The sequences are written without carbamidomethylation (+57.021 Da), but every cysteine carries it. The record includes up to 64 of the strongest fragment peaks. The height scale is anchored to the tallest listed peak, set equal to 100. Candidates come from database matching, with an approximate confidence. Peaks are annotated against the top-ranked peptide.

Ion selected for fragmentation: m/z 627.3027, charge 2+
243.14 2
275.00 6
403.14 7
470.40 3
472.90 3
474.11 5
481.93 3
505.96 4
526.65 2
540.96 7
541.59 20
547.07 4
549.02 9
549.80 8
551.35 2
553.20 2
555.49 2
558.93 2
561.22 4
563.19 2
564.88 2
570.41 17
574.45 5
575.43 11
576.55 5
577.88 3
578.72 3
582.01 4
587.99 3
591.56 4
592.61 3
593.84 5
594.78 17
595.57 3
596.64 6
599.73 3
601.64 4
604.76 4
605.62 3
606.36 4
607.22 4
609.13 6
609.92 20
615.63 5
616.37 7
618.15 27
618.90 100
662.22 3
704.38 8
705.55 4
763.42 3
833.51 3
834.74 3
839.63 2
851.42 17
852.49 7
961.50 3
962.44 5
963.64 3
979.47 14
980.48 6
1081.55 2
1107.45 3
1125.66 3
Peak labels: y4 = 474.11, y5 +T = 575.43, y6 +E = 704.38, y9^2+ +CQF = 570.41, b9 = 1107.45, b5-17 = 662.22, y7 or b7 = 851.42, y8 or b8 = 979.47, p-18^2+ = 618.15, y5 isotope = 576.55, y6 isotope = 705.55
Peptide: NCQFETAQKK
Match confidence: 0.99
Other candidates: none found
Theoretical neutral mass: 1252.5870 Da
Share of listed intensity explained: 24%
Cleavages seen: 5 of 9
Protein: Disintegrin and metalloproteinase domain-containing protein 17 (Adam17, Q9Z0F8)
Residues: 524-533
Measured neutral mass: 1252.591 Da

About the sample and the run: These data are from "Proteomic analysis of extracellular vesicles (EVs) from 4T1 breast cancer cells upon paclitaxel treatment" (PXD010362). Organism of origin: Mus musculus. Conditions of this sample: strain: 4T1; material: extracellular vesicles; treatment: vehicle (cremophor); time: 72 h; medium: EV-depleted medium with 5% FBS. Instrument = LTQ Orbitrap Elite. The fragment scans are low resolution (about ±0.5 m/z).